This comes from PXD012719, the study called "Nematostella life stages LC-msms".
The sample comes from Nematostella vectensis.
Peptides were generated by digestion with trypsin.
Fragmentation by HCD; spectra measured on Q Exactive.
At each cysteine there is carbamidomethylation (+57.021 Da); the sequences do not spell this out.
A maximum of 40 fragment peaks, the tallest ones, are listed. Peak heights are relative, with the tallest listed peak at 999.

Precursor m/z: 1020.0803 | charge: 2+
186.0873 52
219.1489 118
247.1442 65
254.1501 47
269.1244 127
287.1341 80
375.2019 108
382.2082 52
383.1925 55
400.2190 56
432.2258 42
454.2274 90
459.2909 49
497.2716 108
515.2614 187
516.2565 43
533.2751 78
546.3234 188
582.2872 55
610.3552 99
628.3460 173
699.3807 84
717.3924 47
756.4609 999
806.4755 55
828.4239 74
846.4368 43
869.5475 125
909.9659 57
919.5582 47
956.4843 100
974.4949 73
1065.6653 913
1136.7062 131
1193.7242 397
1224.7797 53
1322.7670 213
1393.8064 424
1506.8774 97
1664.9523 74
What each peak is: 459.29 (y4) | 546.32 (y5) | 756.46 (y7) | 869.55 (y8) | 1065.67 (y10) | 1136.71 (y11) | 1193.72 (y12) | 1322.77 (y13) | 1393.81 (y14) | 1506.88 (y15) | 1664.95 (y17) | 247.14 (b2) | 375.20 (b3) | 432.23 (b4) | 533.28 (b5) | 717.39 (b7) | 846.44 (b8) | 974.49 (b10) | 515.26 (b5-H2O) | 628.35 (b6-H2O) | 699.38 (b7-H2O) | 828.42 (b8-H2O) | 956.48 (b10-H2O) | 219.15 (a2) | 186.09 (internal QG) | 269.12 (internal QGT-H2O) | 287.13 (internal QGT) | 400.22 (internal QGTI) | 497.27 (internal PISAQ) | 610.36 (internal PISAQL)
Interpretation: FVQGTIAEGAPVIPISAQLK [near certain]
Elemental formula: C94H155N23O27 | Calculated monoisotopic mass: 2038.1463 Da | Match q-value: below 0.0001 | Source protein: protein-synthesizing GTPase (NEMVEDRAFT_v1g187927, A7SBR9) | Species: Nematostella vectensis